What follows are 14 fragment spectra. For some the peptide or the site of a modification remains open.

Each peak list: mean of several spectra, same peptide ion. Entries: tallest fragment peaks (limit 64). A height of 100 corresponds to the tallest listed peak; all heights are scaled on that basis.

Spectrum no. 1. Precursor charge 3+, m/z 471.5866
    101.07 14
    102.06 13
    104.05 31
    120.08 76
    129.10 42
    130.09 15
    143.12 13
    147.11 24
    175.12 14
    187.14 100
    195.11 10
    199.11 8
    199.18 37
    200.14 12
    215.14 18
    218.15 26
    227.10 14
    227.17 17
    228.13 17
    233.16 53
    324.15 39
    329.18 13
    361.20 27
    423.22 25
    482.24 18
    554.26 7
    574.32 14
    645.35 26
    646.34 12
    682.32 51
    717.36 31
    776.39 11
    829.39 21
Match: TLPPEVMANIEAK
Chance of being right: 99%
Other possibilities: n/a
Modified residues: none
Cleavages seen: 6 of 12
Protein: Oligopeptide transport system permease protein OppB (oppB, P0AFH2)
Explained peaks:
* 147.11 = y1
* 218.15 = y2
* 574.32 = y5
* 645.35 = y6
* 776.39 = y7
* 215.14 = b2
* 129.10 = y1-H2O
* 130.09 = y1-NH3
* 200.14 = y2-H2O
* 329.18 = y3-H2O
* 187.14 = a2
* 324.15 = int(PPE)
* 423.22 = int(PPEV)
* 554.26 = int(PPEVM)
* 102.06 = immonium E
* 104.05 = immonium M

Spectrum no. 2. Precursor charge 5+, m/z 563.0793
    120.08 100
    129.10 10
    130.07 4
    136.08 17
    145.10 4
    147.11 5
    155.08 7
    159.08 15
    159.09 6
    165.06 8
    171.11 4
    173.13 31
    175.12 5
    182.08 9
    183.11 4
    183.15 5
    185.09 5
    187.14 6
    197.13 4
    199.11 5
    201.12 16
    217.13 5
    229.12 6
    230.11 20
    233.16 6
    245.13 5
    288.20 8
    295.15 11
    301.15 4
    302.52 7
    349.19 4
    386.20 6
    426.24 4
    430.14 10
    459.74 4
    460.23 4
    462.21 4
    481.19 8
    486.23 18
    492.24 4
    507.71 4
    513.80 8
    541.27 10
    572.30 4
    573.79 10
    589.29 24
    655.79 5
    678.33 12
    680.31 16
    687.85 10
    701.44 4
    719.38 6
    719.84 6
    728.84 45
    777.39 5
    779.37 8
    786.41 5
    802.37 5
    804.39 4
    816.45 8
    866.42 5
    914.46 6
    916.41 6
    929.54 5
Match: TVATAQFFITGAFPGC[Carbamidomethyl]DIHVHHQEK
Chance of being right: 99%
Other possibilities: n/a
Modified residues: carbamidomethylation on C16
Cleavages seen: 12 of 24
Explained peaks:
* 147.11 = y1
* 541.27 = y4
* 678.33 = y5
* 777.39 = y6
* 914.46 = y7
* 680.31 = y11++
* 728.84 = y12++
* 486.23 = y12+++
* 802.37 = y13++
* 201.12 = b2
* 572.30 = b6
* 719.38 = b7
* 866.42 = b8
* 129.10 = y1-H2O
* 130.07 = y2-NH3++
* 386.20 = y3-H2O
* 719.84 = y12-H2O++
* 183.11 = b2-H2O
* 426.24 = b5-H2O
* 173.13 = a2
* 155.08 = int(PG)
* 159.08 = int(TG)
* 171.11 = int(VA)
* 217.13 = int(FP-CO)
* 229.12 = int(DI)
* 230.11 = int(TGA)
* 245.13 = int(FP)
* 295.15 = int(FF)
* 301.15 = int(TAQ)
* 430.14 = int(PGC[Carbamidomethyl]D)
* 120.08 = immonium F

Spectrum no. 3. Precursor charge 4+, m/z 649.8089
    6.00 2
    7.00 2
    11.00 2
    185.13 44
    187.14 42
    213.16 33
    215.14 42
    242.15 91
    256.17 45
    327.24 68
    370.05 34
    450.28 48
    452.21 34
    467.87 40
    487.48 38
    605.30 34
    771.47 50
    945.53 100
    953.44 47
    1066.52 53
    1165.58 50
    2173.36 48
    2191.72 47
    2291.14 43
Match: TGVNFGAGMTGGFAYVLDESGDFRK
Chance of being right: 60%
Other possibilities: n/a
Explained peaks:
* 450.28 = y3
* 953.44 = y8
* 1066.52 = y9
* 1165.58 = y10
* 605.30 = y5-NH3

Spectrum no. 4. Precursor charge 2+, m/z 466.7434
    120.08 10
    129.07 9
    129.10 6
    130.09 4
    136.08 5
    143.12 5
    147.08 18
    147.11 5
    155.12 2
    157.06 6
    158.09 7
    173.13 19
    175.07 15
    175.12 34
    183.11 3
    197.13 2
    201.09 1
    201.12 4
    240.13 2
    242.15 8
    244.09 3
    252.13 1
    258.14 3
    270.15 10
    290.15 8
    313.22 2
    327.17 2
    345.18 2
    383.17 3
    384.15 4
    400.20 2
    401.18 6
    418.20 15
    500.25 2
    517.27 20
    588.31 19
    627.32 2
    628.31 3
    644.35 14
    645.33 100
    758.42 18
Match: SSLGAVQN[Deamidated]R
Chance of being right: 99%
Other possibilities: n/a
Modified residues: deamidation on N8
Cleavages seen: 7 of 8
Protein: Flagellin (fliC, P04949)
Explained peaks:
* 175.12 = y1
* 290.15 = y2
* 418.20 = y3
* 517.27 = y4
* 588.31 = y5
* 645.33 = y6
* 758.42 = y7
* 175.07 = b2
* 345.18 = b4
* 158.09 = y1-NH3
* 400.20 = y3-H2O
* 401.18 = y3-NH3
* 500.25 = y4-NH3
* 628.31 = y6-NH3
* 157.06 = b2-H2O
* 270.15 = b3-H2O
* 327.17 = b4-H2O
* 147.08 = a2
* 129.07 = int(GA)
* 173.13 = int(SL-CO)
* 183.11 = int(SL-H2O)
* 201.12 = int(SL)
* 240.13 = int(SLG-H2O)
* 242.15 = int(LGA)
* 244.09 = int(QN[Deamidated])
* 258.14 = int(SLG)

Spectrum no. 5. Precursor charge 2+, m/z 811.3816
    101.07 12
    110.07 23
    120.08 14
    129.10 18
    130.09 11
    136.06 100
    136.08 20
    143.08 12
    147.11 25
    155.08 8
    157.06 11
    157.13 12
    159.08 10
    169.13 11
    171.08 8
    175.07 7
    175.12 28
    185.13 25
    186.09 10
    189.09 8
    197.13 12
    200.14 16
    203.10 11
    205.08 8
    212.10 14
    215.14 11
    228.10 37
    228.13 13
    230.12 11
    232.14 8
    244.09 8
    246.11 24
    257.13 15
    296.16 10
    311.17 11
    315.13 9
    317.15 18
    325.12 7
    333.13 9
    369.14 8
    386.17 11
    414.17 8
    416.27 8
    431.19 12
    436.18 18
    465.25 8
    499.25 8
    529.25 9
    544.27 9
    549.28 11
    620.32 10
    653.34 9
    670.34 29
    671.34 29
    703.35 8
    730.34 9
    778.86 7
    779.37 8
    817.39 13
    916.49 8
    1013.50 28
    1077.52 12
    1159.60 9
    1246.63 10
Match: SSAAN[Deamidated]IPVNM[Oxidation]ALC[Carbamidomethyl]EK
Chance of being right: 50%
Other possibilities: SSAANIPVN[Deamidated]M[Oxidation]ALC[Carbamidomethyl]EK 50%
Protein: Serine/threonine transporter SstT (sstT, P0AGE4)
Explained peaks, taking the likeliest candidate:
* 147.11 = y1
* 436.18 = y3
* 549.28 = y4
* 620.32 = y5
* 1077.52 = y9
* 653.34 = y11++
* 175.07 = b2
* 246.11 = b3
* 317.15 = b4
* 129.10 = y1-H2O
* 130.09 = y1-NH3
* 703.35 = y6-CH4SO
* 817.39 = y7-CH4SO
* 1013.50 = y9-CH4SO
* 157.06 = b2-H2O
* 228.10 = b3-H2O
* 414.17 = b5-H2O
* 212.10 = int(SAA-H2O)
* 230.12 = int(SAA)
* 311.17 = int(PVN)
* 333.13 = int(NM[Oxidation]A)
* 529.25 = int(PVNM[Oxidation]A)

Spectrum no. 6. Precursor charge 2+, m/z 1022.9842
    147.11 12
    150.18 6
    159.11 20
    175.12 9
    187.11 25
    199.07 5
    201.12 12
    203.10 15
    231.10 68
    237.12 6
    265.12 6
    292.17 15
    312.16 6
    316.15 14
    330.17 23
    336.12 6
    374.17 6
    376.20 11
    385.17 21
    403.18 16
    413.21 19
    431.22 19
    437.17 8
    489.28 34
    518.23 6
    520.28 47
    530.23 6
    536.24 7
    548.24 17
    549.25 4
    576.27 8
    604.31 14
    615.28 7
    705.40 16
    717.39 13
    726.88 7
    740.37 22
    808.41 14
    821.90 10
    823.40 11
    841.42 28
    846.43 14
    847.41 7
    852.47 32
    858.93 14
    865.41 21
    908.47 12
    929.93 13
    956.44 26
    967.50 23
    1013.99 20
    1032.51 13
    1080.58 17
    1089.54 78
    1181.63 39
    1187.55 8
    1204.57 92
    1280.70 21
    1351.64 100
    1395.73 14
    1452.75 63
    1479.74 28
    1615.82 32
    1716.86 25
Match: SVESYKFN[Deamidated]GWELDINSR
Chance of being right: 99%
Other possibilities: n/a
Modified residues: deamidation on N8
Cleavages seen: 14 of 16
Protein: Aerobic respiration control protein ArcA (arcA, P0A9Q1)
Explained peaks:
* 175.12 = y1
* 376.20 = y3
* 489.28 = y4
* 604.31 = y5
* 717.39 = y6
* 846.43 = y7
* 1032.51 = y8
* 1089.54 = y9
* 1204.57 = y10
* 1351.64 = y11
* 1479.74 = y12
* 740.37 = y12++
* 821.90 = y13++
* 865.41 = y14++
* 929.93 = y15++
* 187.11 = b2
* 316.15 = b3
* 403.18 = b4
* 841.42 = b7
* 956.44 = b8
* 1187.55 = y10-NH3
* 385.17 = b4-H2O
* 548.24 = b5-H2O
* 823.40 = b7-H2O
* 159.11 = a2
* 1013.99 = parent-H2O++
* 292.17 = int(YK)
* 549.25 = b5-H2O M+1

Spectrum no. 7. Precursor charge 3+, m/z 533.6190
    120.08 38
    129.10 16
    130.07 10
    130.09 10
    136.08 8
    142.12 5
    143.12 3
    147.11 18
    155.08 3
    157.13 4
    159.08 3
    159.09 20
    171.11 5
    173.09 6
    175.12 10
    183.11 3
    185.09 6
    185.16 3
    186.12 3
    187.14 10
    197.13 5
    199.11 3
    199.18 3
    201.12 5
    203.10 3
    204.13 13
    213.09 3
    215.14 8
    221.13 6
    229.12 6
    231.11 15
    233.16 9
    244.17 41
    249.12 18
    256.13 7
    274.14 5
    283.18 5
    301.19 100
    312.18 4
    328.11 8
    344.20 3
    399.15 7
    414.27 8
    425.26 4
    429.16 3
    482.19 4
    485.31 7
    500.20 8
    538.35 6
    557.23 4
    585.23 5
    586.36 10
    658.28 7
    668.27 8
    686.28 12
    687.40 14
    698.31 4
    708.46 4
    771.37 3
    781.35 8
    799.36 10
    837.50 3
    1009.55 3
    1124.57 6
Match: TPDDAWLLTTAIPGK
Chance of being right: 99%
Other possibilities: n/a
Modified residues: none
Cleavages seen: 12 of 14
Explained peaks:
* 147.11 = y1
* 204.13 = y2
* 301.19 = y3
* 414.27 = y4
* 485.31 = y5
* 586.36 = y6
* 687.40 = y7
* 199.11 = b2
* 429.16 = b4
* 500.20 = b5
* 686.28 = b6
* 799.36 = b7
* 129.10 = y1-H2O
* 130.09 = y1-NH3
* 186.12 = y2-H2O
* 283.18 = y3-H2O
* 482.19 = b5-H2O
* 668.27 = b6-H2O
* 781.35 = b7-H2O
* 171.11 = a2
* 658.28 = a6
* 771.37 = a7
* 155.08 = int(PG)
* 173.09 = int(TA)
* 185.09 = int(PD-CO)
* 187.14 = int(LT-CO)
* 197.13 = int(LT-H2O)
* 203.10 = int(TT)
* 213.09 = int(PD)
* 215.14 = int(LT)
* 256.13 = int(TTA-H2O)
* 274.14 = int(TTA)
* 328.11 = int(PDD)
* 399.15 = int(PDDA)
* 585.23 = int(PDDAW)
* 698.31 = int(PDDAWL)
* 159.09 = immonium W

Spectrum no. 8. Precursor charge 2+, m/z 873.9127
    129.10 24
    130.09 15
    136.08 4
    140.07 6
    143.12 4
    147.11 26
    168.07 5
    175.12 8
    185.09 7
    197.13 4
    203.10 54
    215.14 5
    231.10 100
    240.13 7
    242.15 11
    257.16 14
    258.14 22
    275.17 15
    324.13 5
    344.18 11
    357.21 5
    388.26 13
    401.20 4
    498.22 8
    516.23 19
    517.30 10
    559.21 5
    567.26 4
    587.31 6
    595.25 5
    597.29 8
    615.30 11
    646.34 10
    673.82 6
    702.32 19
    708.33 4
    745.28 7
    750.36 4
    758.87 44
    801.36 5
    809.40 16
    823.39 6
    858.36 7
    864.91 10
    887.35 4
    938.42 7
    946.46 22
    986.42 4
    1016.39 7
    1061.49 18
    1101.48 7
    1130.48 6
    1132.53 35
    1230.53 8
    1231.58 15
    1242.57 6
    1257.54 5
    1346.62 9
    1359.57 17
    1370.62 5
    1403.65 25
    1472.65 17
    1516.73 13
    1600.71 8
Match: TELGDVADHYEELQK
Chance of being right: 99%
Other possibilities: n/a
Modified residues: none
Cleavages seen: 14 of 14
Protein: Alkyl hydroperoxide reductase C (ahpC, P0AE08)
Explained peaks:
* 147.11 = y1
* 275.17 = y2
* 388.26 = y3
* 517.30 = y4
* 646.34 = y5
* 809.40 = y6
* 946.46 = y7
* 1061.49 = y8
* 1132.53 = y9
* 1231.58 = y10
* 1346.62 = y11
* 673.82 = y11++
* 1403.65 = y12
* 702.32 = y12++
* 1516.73 = y13
* 758.87 = y13++
* 823.39 = y14++
* 231.10 = b2
* 344.18 = b3
* 401.20 = b4
* 516.23 = b5
* 615.30 = b6
* 801.36 = b8
* 938.42 = b9
* 1101.48 = b10
* 1230.53 = b11
* 1359.57 = b12
* 1472.65 = b13
* 1600.71 = b14
* 129.10 = y1-H2O
* 130.09 = y1-NH3
* 257.16 = y2-H2O
* 258.14 = y2-NH3
* 750.36 = y13-NH3++
* 498.22 = b5-H2O
* 597.29 = b6-H2O
* 203.10 = a2
* 587.31 = a6
* 864.91 = parent-H2O++
* 242.15 = int(LQ)
* 324.13 = int(ADH)
* 559.21 = int(HYEE)
* 136.08 = immonium Y

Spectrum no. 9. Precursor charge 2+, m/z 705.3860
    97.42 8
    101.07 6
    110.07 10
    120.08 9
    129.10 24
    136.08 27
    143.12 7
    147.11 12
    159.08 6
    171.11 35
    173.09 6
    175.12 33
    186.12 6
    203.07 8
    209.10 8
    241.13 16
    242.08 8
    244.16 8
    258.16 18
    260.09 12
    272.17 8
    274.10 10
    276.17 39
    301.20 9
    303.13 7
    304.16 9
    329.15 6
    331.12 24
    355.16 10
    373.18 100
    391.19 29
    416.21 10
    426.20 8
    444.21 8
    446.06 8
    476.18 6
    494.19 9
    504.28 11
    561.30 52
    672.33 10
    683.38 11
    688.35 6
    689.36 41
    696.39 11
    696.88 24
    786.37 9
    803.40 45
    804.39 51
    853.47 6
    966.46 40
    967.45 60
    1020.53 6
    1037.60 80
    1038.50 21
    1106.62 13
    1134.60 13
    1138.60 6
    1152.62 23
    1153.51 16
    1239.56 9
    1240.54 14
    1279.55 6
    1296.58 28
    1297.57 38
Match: TRN[Deamidated]AIIFSPHPR
Chance of being right: 99%
Other possibilities: n/a
Modified residues: deamidation on N3
Cleavages seen: 5 of 11
Protein: Bifunctional aldehyde-alcohol dehydrogenase AdhE (adhE, P0A9Q7)
Explained peaks:
* 175.12 = y1
* 272.17 = y2
* 853.47 = y7
* 1037.60 = y9
* 1152.62 = y10
* 258.16 = b2
* 373.18 = b3
* 1138.60 = b10
* 1134.60 = y10-H2O
* 241.13 = b2-NH3
* 696.39 = parent-H2O++
* 696.88 = parent-NH3++
* 110.07 = immonium H
* 120.08 = immonium F

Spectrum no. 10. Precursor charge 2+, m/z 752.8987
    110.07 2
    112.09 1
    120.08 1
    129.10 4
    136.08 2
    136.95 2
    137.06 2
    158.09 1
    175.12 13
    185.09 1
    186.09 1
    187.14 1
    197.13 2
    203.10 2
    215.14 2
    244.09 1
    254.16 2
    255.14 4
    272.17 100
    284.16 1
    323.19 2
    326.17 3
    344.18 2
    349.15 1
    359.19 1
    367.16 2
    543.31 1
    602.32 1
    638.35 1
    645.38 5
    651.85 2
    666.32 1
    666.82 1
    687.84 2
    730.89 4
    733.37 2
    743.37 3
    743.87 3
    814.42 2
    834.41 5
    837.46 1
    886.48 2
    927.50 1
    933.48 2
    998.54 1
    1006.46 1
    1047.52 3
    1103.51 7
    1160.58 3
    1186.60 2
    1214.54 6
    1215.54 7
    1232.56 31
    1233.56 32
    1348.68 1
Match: TTVGMALADSLNRR
Chance of being right: 90%
Other possibilities: n/a
Modified residues: none
Cleavages seen: 5 of 13
Protein: Shikimate kinase 2 (aroL, P0A6E1)
Explained peaks:
* 175.12 = y1
* 645.38 = y5
* 602.32 = y11++
* 651.85 = y12++
* 203.10 = b2
* 359.19 = b4
* 158.09 = y1-NH3
* 814.42 = y7-NH3
* 927.50 = y8-NH3
* 998.54 = y9-NH3
* 1186.60 = y11-NH3
* 185.09 = b2-H2O
* 284.16 = b3-H2O
* 112.09 = immonium R-NH3

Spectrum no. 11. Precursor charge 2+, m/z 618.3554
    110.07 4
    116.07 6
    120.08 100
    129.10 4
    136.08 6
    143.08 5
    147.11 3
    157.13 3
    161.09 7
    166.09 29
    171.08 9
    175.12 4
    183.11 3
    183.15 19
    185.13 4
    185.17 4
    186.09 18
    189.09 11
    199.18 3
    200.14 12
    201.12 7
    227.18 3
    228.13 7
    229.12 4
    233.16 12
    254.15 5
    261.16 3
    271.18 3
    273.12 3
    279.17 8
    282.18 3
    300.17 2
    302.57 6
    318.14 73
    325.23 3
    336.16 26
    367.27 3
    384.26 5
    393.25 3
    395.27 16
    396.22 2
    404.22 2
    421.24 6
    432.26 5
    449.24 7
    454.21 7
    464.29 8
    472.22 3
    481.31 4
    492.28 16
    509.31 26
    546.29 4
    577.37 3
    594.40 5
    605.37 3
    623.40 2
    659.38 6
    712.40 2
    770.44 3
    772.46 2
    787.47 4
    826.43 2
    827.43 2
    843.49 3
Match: STFIPILANIF
Chance of being right: 99%
Other possibilities: n/a
Modified residues: none
Cleavages seen: 9 of 10
Protein: Undecaprenyl-phosphate 4-deoxy-4-formamido-L-arabinose transferase (arnC, P77757)
Explained peaks:
* 166.09 = y1
* 279.17 = y2
* 787.47 = y7
* 189.09 = b2
* 336.16 = b3
* 449.24 = b4
* 546.29 = b5
* 659.38 = b6
* 772.46 = b7
* 843.49 = b8
* 261.16 = y2-H2O
* 770.44 = y7-NH3
* 171.08 = b2-H2O
* 318.14 = b3-H2O
* 161.09 = a2
* 421.24 = a4
* 157.13 = int(LA-CO)
* 185.13 = int(LA)
* 186.09 = int(AN)
* 199.18 = int(IL-CO)
* 200.14 = int(NI-CO)
* 227.18 = int(IL)
* 228.13 = int(NI)
* 395.27 = int(PILA)
* 509.31 = int(PILAN)
* 120.08 = immonium F

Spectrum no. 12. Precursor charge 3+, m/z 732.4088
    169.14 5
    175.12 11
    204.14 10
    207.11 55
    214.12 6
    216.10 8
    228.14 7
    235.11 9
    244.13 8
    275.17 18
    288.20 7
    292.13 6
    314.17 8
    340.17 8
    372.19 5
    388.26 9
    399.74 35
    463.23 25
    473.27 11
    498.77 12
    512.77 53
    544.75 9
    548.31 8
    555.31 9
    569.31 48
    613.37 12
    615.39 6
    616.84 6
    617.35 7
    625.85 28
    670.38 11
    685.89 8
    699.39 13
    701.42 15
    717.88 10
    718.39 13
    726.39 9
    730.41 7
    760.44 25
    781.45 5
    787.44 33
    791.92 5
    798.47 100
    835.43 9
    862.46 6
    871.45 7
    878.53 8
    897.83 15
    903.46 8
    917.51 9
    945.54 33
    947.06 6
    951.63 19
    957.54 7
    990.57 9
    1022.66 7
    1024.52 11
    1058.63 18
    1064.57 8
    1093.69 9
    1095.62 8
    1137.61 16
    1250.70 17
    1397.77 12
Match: TNSHTIRDVILFPAMRPVK
Chance of being right: 99%
Other possibilities: n/a
Modified residues: none
Cleavages seen: 9 of 18
Protein: Lysine--tRNA ligase (lysS, P0A8N3)
Explained peaks:
* 701.42 = y6
* 798.47 = y7
* 399.74 = y7++
* 945.54 = y8
* 473.27 = y8++
* 1058.63 = y9
* 878.53 = y15++
* 947.06 = y16++
* 990.57 = y17++
* 216.10 = b2
* 463.23 = b8++
* 512.77 = b9++
* 1137.61 = b10
* 569.31 = b10++
* 1250.70 = b11
* 625.85 = b11++
* 1397.77 = b12
* 699.39 = b12++
* 781.45 = y7-NH3
* 616.84 = b11-H2O++
* 617.35 = b11-H2O++ M+1

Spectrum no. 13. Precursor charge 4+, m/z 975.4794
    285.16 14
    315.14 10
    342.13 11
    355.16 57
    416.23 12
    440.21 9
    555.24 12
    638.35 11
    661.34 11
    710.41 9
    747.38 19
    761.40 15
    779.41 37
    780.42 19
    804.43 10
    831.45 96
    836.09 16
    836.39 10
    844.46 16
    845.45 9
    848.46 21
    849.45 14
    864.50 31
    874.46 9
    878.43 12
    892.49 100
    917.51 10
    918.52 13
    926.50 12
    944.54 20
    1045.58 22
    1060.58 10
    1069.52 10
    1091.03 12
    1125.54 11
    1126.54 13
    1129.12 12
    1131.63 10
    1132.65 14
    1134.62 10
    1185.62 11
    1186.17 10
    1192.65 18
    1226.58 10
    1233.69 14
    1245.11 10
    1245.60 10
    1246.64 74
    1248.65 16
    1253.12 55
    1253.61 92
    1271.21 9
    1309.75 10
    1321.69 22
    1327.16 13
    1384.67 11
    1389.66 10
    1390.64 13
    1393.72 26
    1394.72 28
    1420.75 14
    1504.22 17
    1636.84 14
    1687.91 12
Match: SRFSLSTLPAADFPN[Deamidated]LDDWQSEVEFTLPQATMKR
Chance of being right: 90%
Other possibilities: n/a
Modified residues: deamidation on N15
Cleavages seen: 14 of 33
Protein: Beta sliding clamp (dnaN, P0A988)
Explained peaks:
* 831.45 = y7
* 416.23 = y7++
* 944.54 = y8
* 1045.58 = y9
* 1192.65 = y10
* 1321.69 = y11
* 661.34 = y11++
* 1420.75 = y12
* 1636.84 = y14
* 1091.03 = y18++
* 1253.61 = y21++
* 1384.67 = y23++
* 1504.22 = y26++
* 779.41 = b7
* 892.49 = b8
* 1060.58 = b10
* 1131.63 = b11
* 1246.64 = b12
* 1393.72 = b13
* 761.40 = b7-H2O
* 864.50 = a8
* 315.14 = int(WQ)
* 355.16 = int(PAAD)
* 780.42 = b7 M+1
* 1394.72 = b13 M+1

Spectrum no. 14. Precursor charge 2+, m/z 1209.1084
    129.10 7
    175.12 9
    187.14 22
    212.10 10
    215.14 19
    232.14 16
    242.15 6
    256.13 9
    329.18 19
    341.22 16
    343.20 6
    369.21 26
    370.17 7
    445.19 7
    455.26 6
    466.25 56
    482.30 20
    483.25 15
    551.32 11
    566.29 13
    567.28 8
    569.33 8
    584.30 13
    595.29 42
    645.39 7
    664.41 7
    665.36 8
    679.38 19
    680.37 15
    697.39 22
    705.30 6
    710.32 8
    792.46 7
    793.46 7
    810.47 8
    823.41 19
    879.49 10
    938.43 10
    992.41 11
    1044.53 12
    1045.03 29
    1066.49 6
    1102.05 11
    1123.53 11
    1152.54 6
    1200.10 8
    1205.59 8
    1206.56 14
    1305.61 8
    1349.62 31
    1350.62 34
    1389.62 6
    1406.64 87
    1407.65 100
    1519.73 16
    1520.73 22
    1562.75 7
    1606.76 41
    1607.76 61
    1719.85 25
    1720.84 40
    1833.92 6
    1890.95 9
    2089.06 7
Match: TINPTGIISIGPWQ[Deamidated]DLDEPHGR
Chance of being right: 99%
Other possibilities: n/a
Modified residues: deamidation on Q14
Cleavages seen: 16 of 21
Protein: Glutathionyl-hydroquinone reductase YqjG (yqjG, P42620)
Explained peaks:
* 175.12 = y1
* 232.14 = y2
* 466.25 = y4
* 595.29 = y5
* 710.32 = y6
* 823.41 = y7
* 938.43 = y8
* 1350.62 = y11
* 1407.65 = y12
* 1520.73 = y13
* 1607.76 = y14
* 1720.84 = y15
* 1833.92 = y16
* 1890.95 = y17
* 2089.06 = y19
* 1045.03 = y19++
* 1102.05 = y20++
* 215.14 = b2
* 329.18 = b3
* 584.30 = b6
* 697.39 = b7
* 810.47 = b8
* 1389.62 = y12-H2O
* 566.29 = b6-H2O
* 567.28 = b6-NH3
* 679.38 = b7-H2O
* 680.37 = b7-NH3
* 792.46 = b8-H2O
* 793.46 = b8-NH3
* 879.49 = b9-H2O
* 187.14 = a2
* 1200.10 = parent-H2O++
* 212.10 = int(NP)
* 256.13 = int(PTG)
* 369.21 = int(PTGI)
* 370.17 = int(NPTG)
* 482.30 = int(PTGII)
* 569.33 = int(PTGIIS)

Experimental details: The biological source of the sample is Escherichia coli. Fragmentation by HCD.